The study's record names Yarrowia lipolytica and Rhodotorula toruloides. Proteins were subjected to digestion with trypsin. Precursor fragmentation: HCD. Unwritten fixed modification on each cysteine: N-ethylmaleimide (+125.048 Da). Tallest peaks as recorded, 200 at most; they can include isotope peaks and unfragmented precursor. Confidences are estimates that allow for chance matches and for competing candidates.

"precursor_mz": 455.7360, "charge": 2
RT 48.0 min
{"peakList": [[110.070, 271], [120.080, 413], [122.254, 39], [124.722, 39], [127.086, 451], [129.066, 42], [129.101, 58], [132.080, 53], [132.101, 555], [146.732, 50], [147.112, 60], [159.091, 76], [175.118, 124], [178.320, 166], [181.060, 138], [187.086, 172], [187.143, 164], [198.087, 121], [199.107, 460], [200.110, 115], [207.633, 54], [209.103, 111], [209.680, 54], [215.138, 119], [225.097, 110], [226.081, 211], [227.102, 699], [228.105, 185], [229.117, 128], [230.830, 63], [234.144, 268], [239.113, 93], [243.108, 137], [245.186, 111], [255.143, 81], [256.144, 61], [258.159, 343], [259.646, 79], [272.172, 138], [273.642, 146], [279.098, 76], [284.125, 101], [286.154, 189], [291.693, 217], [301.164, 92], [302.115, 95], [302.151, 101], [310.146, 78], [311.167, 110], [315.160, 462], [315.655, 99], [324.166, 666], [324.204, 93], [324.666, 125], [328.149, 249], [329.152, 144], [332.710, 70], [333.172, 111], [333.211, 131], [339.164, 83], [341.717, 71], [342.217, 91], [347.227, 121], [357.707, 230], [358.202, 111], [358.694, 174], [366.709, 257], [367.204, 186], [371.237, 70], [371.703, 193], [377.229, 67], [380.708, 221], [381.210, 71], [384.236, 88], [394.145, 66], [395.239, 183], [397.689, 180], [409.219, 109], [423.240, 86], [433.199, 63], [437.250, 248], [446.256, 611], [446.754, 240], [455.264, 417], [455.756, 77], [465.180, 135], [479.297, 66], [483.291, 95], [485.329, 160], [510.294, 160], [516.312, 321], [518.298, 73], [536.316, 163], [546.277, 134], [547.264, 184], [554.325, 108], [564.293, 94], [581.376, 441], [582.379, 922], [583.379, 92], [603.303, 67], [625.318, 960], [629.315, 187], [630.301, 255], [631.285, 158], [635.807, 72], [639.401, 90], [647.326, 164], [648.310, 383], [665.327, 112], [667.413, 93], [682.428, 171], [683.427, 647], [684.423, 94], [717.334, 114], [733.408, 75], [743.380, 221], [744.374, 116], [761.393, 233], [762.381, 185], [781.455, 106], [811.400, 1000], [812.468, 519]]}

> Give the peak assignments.
y1 147.112, y2 234.144, y3 347.227, y4 510.294, y5 625.318, y6 811.400, b2 286.154, y1-H2O 129.101, y6-NH3²⁺ 397.689, a2 258.159, imm(W) 159.091

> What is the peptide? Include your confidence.
VWDYLSK [strong]

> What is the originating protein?
Coatomer subunit beta' (FGENESH: predicted gene_1.424, A0A0K3C6U5, Rhodotorula toruloides), residues 212 to 218; it is shared, with other genes numbering 3.

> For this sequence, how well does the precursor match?
Calculated m/z 455.7371 implies an error of -2.4 ppm.

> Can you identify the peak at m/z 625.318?
That peak, m/z 625.318, is y5: the last 5 residues (DYLSK), charge 1+.